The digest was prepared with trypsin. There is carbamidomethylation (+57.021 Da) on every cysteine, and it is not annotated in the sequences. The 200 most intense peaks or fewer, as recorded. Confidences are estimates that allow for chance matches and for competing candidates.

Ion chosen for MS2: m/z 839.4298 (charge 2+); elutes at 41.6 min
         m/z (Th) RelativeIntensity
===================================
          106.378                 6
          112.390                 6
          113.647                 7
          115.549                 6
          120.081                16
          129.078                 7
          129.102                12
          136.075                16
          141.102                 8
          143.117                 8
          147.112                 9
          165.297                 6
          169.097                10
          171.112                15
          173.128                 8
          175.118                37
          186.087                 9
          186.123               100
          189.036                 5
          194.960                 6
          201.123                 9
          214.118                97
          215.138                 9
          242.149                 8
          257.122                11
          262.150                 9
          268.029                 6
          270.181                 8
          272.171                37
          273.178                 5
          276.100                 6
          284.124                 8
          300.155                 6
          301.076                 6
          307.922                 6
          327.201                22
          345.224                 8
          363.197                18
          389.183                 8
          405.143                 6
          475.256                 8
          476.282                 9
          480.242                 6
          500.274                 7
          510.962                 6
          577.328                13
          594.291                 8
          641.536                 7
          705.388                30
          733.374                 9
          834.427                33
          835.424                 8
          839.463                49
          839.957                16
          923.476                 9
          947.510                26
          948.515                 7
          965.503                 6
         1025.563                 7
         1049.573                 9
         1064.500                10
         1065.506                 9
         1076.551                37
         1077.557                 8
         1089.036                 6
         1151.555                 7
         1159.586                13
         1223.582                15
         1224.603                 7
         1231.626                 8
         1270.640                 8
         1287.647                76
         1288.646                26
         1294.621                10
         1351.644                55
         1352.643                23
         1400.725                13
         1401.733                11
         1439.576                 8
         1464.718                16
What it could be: unknown
Neutral mass: 1676.845 Da